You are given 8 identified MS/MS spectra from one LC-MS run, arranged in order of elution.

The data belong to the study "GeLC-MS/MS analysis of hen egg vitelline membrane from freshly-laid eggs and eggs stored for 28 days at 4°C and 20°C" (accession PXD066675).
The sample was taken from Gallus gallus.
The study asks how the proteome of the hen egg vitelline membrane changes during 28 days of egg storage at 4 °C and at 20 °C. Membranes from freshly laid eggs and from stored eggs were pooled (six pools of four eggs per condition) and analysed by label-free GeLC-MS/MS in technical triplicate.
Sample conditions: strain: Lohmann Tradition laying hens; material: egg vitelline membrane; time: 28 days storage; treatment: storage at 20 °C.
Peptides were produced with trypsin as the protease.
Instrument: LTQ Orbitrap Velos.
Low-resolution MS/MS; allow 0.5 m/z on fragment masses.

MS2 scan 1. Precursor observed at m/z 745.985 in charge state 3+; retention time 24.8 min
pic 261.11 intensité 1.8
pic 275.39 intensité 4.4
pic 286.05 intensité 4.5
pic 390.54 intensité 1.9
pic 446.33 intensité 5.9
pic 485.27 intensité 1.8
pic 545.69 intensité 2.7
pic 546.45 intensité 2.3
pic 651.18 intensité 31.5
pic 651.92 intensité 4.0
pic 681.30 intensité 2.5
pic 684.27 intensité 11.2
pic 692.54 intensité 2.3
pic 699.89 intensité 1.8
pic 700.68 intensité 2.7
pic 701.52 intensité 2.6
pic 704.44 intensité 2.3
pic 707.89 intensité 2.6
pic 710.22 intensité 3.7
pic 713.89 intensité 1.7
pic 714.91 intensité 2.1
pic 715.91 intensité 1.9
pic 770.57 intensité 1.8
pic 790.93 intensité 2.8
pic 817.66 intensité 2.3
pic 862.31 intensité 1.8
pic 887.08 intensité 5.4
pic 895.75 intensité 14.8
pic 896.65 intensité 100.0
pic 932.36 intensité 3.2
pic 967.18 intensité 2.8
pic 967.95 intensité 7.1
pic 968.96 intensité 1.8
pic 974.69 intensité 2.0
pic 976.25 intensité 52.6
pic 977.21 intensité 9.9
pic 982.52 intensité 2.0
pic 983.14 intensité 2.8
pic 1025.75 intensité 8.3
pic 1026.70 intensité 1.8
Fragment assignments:
| m/z | ion |
|---|---|
| 275.39 | y2 |
| 704.44 | y6 |
| 976.25 | y16++ |
| 651.18 | y16+++ |
| 1025.75 | y17++ |
| 684.27 | y17+++ |
| 707.89 | y18+++ |
| 446.33 | b4 |
| 895.75 | b15++ |
| 967.18 | y16-H2O++ |
Rank 1: DAVC(cam)PNLC(cam)TDDRDC(cam)PGDKK
Estimated probability: 99%
Matched intensity: 42%
Protein: WAP four-disulfide core domain 2 (WFDC2, A0A8V0YTD7)
Location: 153-171
Order not fixed by the main ion series: P5-D13, C14-P15, G16-D17

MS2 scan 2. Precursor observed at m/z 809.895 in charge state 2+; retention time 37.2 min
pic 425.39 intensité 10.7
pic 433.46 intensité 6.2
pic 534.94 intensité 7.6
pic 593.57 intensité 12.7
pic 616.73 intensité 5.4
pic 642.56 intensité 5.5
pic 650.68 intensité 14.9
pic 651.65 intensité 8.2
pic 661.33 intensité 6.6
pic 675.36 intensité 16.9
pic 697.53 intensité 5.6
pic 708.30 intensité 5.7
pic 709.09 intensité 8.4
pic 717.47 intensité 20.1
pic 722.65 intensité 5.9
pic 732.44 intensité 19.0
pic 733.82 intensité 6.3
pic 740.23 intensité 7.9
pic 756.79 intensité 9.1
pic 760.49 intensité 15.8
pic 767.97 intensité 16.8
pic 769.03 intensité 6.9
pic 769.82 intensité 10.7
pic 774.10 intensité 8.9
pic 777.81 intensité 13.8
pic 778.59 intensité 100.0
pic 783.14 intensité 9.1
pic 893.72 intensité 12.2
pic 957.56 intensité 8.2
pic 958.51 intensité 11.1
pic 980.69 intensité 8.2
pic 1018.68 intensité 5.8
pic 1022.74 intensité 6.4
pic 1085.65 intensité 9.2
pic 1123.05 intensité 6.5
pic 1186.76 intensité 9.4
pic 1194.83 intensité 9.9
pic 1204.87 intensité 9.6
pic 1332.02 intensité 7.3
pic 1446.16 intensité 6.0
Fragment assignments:
| m/z | ion |
|---|---|
| 425.39 | y3 |
| 593.57 | y5 |
| 650.68 | y6 |
| 957.56 | y8 |
| 1085.65 | y9 |
| 1186.76 | y10 |
| 675.36 | y11++ |
| 760.49 | y13++ |
| 433.46 | b4 |
| 1194.83 | b11 |
| 651.65 | y6 isotope |
Rank 1: VGLYTQC(cam)M(ox)GPAHLR
Estimated probability: 99%
Matched intensity: 26%
Protein: Slit homolog 2 protein (SLIT2, A0A8V0Y6V4)
Location: 229-242
Order not fixed by the main ion series: G2-L3, C7-M8, P10-A11, H12-R14

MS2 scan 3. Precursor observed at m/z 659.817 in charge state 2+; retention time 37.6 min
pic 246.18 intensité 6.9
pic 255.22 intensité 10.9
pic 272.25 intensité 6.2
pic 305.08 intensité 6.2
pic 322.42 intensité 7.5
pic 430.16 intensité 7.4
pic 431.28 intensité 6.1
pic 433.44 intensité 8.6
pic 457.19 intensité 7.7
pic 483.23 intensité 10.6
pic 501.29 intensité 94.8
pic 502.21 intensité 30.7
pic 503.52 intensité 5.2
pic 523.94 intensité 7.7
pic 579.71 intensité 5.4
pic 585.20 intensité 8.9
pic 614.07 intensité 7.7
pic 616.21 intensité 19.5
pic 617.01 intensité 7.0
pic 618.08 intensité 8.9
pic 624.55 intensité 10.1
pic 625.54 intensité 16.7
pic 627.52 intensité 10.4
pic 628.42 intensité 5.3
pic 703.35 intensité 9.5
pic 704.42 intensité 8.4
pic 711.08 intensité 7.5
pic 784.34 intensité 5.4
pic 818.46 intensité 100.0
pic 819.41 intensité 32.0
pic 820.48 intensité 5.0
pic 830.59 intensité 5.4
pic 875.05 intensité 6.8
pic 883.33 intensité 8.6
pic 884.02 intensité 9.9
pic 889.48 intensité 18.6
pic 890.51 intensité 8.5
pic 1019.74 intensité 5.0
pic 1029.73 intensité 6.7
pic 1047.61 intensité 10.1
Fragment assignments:
| m/z | ion |
|---|---|
| 272.25 | y2 |
| 501.29 | y5 |
| 889.48 | y8 |
| 430.16 | b3 |
| 818.46 | b6 |
| 1047.61 | b9 |
| 255.22 | y2-NH3 |
| 483.23 | y5-H2O |
| 246.18 | a2 |
| 616.21 | b4 or y6 |
| 703.35 | y7 or b5 |
| 502.21 | y5 isotope |
| 819.41 | b6 isotope |
| 890.51 | y8 isotope |
Rank 1: SWRWSDGTAPR
Estimated probability: 99%
Matched intensity: 65%
Order not fixed by the main ion series: S1-R3, W4-D6, G7-A9, P10-R11

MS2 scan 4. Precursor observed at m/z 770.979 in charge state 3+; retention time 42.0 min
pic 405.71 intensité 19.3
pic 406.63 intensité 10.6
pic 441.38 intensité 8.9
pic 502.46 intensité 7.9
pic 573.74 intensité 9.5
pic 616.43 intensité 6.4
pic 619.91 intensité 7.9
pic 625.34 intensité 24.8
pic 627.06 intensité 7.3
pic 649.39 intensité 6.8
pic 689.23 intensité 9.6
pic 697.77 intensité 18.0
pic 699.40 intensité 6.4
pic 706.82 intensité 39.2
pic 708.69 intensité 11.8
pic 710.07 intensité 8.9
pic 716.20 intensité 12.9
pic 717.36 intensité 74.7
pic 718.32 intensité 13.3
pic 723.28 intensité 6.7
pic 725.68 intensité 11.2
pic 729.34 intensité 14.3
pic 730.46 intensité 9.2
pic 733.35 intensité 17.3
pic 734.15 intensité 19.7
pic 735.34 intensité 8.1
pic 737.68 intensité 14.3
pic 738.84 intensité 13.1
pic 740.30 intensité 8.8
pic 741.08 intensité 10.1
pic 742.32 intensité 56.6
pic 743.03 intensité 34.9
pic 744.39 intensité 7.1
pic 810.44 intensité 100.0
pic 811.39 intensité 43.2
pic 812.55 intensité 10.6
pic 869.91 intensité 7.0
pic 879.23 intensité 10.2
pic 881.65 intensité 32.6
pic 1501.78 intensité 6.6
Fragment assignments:
| m/z | ion |
|---|---|
| 810.44 | y8 |
| 405.71 | y8++ |
| 881.65 | y9 |
| 441.38 | y9++ |
| 573.74 | y11++ |
| 716.20 | b11++ |
| 1501.78 | b12 |
| 879.23 | b15++ |
| 625.34 | b10-H2O++ |
| 706.82 | b11-H2O++ |
| 742.32 | b12-H2O++ |
| 869.91 | b15-H2O++ |
| 811.39 | y8 isotope |
Rank 1: EC(cam)HC(cam)TYEGETYAPGTSFSSK
Estimated probability: 90%
Matched intensity: 50%
Protein: VWFD domain-containing protein (MUC5ACL, A0A8V0ZTK4)
Location: 344-363
Order not fixed by the main ion series: E1-E9, T10-Y11, P13-T15, S16-K20

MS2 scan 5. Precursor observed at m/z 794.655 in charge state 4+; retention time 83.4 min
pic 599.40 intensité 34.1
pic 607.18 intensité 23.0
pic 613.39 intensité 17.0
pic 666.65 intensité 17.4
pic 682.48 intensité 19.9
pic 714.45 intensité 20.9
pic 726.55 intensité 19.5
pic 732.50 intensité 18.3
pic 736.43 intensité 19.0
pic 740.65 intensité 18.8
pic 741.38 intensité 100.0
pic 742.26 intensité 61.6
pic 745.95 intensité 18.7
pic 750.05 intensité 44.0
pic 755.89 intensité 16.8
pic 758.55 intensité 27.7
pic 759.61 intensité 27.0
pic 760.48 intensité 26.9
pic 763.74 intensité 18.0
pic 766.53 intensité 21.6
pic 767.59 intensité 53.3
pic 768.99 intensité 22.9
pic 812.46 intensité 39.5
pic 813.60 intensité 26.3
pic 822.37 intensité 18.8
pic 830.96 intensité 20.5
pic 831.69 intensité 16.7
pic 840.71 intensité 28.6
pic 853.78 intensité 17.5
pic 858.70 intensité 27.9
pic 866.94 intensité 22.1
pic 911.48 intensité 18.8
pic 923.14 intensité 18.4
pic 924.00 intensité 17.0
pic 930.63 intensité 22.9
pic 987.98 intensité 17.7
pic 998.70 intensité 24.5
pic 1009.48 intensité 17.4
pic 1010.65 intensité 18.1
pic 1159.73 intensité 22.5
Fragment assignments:
| m/z | ion |
|---|---|
| 599.40 | y5 |
| 812.46 | y7 |
| 911.48 | y8 |
| 998.70 | y9 |
| 758.55 | y14++ |
| 923.14 | y17++ |
| 741.38 | y21+++ |
| 666.65 | b12++ |
| 766.53 | b14++ |
| 830.96 | b15++ |
| 930.63 | b17++ |
| 1010.65 | b18++ |
| 1159.73 | b10 or y22++ |
| 813.60 | y7 isotope |
Rank 1: VVRFDKLPGFGDSIEAQC(cam)GTSVNVHSSLR
Estimated probability: 99%
Matched intensity: 40%
Order not fixed by the main ion series: V1-P8, G9-D12, S13-I14, A16-Q17, G19-T20, N23-V24, H25-R29

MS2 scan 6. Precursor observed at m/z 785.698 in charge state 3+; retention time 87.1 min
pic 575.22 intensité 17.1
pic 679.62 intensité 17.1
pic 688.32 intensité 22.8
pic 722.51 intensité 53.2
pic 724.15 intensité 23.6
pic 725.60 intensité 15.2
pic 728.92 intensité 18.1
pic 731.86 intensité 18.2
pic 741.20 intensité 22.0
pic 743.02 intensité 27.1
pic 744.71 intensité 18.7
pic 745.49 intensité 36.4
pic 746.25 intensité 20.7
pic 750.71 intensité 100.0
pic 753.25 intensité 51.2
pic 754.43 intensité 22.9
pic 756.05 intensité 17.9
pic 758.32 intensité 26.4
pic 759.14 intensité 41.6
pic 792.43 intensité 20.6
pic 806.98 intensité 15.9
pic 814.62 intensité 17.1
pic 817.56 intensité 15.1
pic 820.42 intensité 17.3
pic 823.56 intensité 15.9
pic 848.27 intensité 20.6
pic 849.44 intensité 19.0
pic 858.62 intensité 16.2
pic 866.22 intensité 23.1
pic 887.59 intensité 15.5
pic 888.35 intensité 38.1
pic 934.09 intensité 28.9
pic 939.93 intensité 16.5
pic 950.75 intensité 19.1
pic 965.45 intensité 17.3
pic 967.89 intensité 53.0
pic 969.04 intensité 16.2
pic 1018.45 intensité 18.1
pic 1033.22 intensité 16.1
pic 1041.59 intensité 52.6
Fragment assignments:
| m/z | ion |
|---|---|
| 575.22 | y5 |
| 688.32 | y6 |
| 745.49 | y14++ |
| 887.59 | y17++ |
| 967.89 | y18++ |
| 866.22 | b7 |
| 965.45 | b8 |
| 848.27 | b7-H2O |
Rank 1: C(cam)NFC(cam)NAVVESNGTLTLSHFGK
Estimated probability: 90%
Matched intensity: 20%
Order not fixed by the main ion series: C1-F3, N5-V7, E9-T15, S17-K21

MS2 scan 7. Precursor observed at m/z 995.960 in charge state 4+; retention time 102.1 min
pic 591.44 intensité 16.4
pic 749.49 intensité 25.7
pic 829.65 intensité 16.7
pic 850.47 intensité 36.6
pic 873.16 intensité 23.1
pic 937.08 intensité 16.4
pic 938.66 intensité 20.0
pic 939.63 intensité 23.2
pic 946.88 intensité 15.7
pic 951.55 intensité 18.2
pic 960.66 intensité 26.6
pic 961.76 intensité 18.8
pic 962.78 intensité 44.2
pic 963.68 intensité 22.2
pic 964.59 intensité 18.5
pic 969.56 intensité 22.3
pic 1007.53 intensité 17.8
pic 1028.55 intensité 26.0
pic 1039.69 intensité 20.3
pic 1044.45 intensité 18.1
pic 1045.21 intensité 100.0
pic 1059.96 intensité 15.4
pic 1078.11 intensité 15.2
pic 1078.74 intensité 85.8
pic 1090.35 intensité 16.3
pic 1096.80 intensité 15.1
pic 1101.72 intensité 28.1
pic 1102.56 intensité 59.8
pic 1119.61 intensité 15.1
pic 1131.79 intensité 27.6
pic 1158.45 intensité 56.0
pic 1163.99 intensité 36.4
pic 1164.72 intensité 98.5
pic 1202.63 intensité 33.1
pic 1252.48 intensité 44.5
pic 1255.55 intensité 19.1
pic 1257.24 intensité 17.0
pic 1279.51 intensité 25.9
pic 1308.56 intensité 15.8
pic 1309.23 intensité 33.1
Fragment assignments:
| m/z | ion |
|---|---|
| 591.44 | y5 |
| 749.49 | y7 |
| 850.47 | y8 |
| 1078.74 | y10 |
| 937.08 | y26+++ |
| 969.56 | y27+++ |
| 1044.45 | b17++ |
| 1308.56 | b22++ |
| 873.16 | b22+++ |
| 1255.55 | b33+++ |
| 1163.99 | b31+++ or b19-H2O++ |
| 1252.48 | b21++ or y12 |
Rank 1: WWC(cam)NDGRTPGSRNLC(cam)NIPC(cam)SALLSSDITASVNC(cam)AK
Estimated probability: 90%
Matched intensity: 30%
Protein: Lysozyme C (LYZ, P00698)
Location: 80-114
Order not fixed by the main ion series: W1-T8, G10-I17, P18-L22, L23-S25, D26-I27, A29-S30, V31-C33, A34-K35

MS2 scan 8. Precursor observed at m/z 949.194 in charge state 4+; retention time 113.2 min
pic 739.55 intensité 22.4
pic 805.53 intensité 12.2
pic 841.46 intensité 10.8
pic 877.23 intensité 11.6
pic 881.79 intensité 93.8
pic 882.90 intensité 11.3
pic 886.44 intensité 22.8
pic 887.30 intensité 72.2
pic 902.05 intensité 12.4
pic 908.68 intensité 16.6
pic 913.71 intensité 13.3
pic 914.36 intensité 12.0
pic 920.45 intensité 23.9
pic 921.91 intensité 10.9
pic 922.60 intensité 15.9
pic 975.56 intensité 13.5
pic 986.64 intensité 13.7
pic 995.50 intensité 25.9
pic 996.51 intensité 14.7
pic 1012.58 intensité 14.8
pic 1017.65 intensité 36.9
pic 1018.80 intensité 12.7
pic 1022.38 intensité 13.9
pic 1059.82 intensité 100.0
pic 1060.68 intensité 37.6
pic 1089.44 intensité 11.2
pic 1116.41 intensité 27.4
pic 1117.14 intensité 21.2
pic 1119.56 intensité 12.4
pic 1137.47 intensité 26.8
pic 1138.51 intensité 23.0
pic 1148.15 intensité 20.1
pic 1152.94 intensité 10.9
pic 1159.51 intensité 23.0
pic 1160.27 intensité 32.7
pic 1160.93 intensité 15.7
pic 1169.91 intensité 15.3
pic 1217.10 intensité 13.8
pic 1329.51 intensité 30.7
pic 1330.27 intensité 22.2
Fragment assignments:
| m/z | ion |
|---|---|
| 975.56 | y8 |
| 881.79 | y15++ |
| 1059.82 | y18++ |
| 1116.41 | y19++ |
| 1329.51 | y23++ |
| 1022.38 | y26+++ |
| 1137.47 | b9 |
| 739.55 | y6 or y12++ |
| 1159.51 | y20++ or b20++ |
| 1138.51 | b9 isotope |
Rank 1: QIEC(cam)QAEDYPEISIEQVGQVVQC(cam)DVHYGLVC(cam)K
Estimated probability: 90%
Matched intensity: 39%
Protein: VWFD domain-containing protein (MUC5ACL, A0A8V0ZTK4)
Order not fixed by the main ion series: Q1-A6, E7-Y9, P10-S13, E15-V17, G18-D24, V25-K32